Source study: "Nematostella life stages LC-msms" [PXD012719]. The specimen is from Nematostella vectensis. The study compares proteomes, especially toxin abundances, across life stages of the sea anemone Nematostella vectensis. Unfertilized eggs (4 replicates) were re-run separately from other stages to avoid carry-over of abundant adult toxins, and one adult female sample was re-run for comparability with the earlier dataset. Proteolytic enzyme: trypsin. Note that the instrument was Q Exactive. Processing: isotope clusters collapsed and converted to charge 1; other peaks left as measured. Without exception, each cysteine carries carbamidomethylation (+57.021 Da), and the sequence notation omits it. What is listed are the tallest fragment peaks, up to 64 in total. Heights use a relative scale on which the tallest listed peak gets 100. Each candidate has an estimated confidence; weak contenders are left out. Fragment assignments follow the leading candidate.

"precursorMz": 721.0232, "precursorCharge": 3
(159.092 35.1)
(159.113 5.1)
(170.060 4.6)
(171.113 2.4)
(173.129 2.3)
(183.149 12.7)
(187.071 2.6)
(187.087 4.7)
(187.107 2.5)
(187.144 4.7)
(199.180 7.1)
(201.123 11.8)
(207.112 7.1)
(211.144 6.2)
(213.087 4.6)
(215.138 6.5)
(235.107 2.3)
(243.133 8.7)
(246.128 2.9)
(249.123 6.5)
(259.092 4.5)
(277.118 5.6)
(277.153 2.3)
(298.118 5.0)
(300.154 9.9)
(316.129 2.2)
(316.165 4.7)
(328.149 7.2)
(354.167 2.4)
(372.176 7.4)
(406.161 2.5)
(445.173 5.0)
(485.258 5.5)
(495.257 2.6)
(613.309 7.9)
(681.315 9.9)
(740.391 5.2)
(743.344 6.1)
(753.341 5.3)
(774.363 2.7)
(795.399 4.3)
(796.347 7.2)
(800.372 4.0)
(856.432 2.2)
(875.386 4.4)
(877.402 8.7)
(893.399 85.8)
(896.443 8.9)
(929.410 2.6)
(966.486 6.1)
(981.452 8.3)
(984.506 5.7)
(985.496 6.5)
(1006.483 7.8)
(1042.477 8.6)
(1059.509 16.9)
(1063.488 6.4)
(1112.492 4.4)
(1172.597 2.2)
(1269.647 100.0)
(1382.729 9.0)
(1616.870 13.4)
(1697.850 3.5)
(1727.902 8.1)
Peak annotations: 495.257 -> y4, 681.315 -> y6 +GE, 796.347 -> y7 +D, 893.399 -> y8 +P, 1006.483 -> y9 +L, 243.133 -> b2 +IE, 372.176 -> b3 +E, 485.258 -> b4 +L, 743.344 -> b6 +EE, 856.432 -> b7 +L, 277.153 -> y2-NH3, 875.386 -> y8-H2O, 354.167 -> b3-H2O, 215.138 -> a2, 300.154 -> LEG internal
Best match: IEELEELEGILPDGENSFK [very high, 99%]
Modifications: none | Theoretical neutral mass: 2160.0474 Da | Share of listed intensity explained: 29% | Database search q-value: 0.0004 | Source protein: Gelsolin-like domain-containing protein (NEMVEDRAFT_v1g243391, A7S7K4) | Location: 246-264 | Organism: Nematostella vectensis | Neutral mass: 2160.048 Da | Order not fixed by the main ion series: I1-E2, E8-I10, G14-E15, N16-K19